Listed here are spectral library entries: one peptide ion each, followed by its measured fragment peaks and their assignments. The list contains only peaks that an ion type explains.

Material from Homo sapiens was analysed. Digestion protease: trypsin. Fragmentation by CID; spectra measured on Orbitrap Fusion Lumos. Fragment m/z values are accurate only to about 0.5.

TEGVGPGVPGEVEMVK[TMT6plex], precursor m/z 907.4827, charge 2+
376.3 26 "y1" / 475.4 10 "y2" / 541.2 10 "b6" / 559.3 52 "y8 2+" / 580.3 27 "b7-H2O" / 598.3 24 "b7" / 606.4 18 "y3" / 669.4 46 "a8" / 679.3 215 "b8-H2O" / 685.9 127 "y11 2+" /
697.4 216 "b8" / 714.5 180 "y12 2+" / 735.5 24 "y4" / 792.5 49 "y14 2+" / 834.5 27 "y5" / 898.5 32 "p-H2O 2+" / 1079.6 10 "b12" / 1117.7 1000 "y8" / 1118.6 42 "y8 isotope" / 1216.7 19 "y9" /
1370.8 43 "y11" / 1427.9 43 "y12" / 1438.6 28 "b15"
Confidence in the match: secure

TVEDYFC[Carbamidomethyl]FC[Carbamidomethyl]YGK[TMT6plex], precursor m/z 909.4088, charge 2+
376.4 394 "y1" / 433.3 523 "y2" / 445.3 108 "b4" / 590.3 185 "b5-H2O" / 596.5 553 "y3" / 608.3 184 "b5" / 737.4 172 "b6-H2O" / 755.5 239 "b6" / 756.5 865 "y4" / 809.4 445 "y10 2+" /
900.6 118 "p-H2O 2+" / 903.5 323 "y5" / 1044.5 196 "b8-H2O" / 1062.5 214 "b8" / 1063.5 1000 "y6" / 1204.5 145 "b9-H2O" / 1210.6 915 "y7" / 1222.5 165 "b9" / 1373.6 151 "y8" / 1385.6 171 "b10" /
1442.6 158 "b11" / 1488.7 169 "y9"
Confidence in the match: secure